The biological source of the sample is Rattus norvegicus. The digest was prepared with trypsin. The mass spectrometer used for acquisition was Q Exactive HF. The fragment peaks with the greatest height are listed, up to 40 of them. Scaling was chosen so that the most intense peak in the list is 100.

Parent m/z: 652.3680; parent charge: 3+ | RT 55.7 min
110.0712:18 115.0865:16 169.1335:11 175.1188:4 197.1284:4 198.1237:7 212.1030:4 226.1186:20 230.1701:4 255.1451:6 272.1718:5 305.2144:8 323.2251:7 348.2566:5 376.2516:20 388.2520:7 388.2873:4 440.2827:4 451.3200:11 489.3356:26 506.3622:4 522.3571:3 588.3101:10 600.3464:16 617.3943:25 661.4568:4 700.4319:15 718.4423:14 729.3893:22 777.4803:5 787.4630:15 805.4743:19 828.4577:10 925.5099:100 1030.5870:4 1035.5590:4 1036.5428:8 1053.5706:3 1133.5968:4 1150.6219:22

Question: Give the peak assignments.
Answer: 175.1188 = y1; 272.1718 = y2; 600.3464 = y6; 729.3893 = y7; 828.4577 = y8; 925.5099 = y9; 1053.5706 = y10; 1150.6219 = y11; 376.2516 = b1; 489.3356 = b2; 617.3943 = b3; 718.4423 = b4; 805.4743 = b5; 1030.5870 = b7; 255.1451 = y2-17; 1035.5590 = y10-18; 1036.5428 = y10-17; 1133.5968 = y11-17; 700.4319 = b4-18; 787.4630 = b5-18; 348.2566 = a1; 777.4803 = a5; 169.1335 = internal PV-28; 197.1284 = internal PV; 198.1237 = internal PQ-28; 226.1186 = internal PQ; 305.2144 = intact tag

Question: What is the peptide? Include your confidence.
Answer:
- (+304.21)-ALQTSPQPVEGTGLPR (confidence 0.99)

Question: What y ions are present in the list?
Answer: y1, y2, y6, y7, y8, y9, y10 and y11.

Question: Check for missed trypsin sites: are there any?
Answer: No missed sites.

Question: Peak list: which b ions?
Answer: b1, b2, b3, b4, b5 and b7.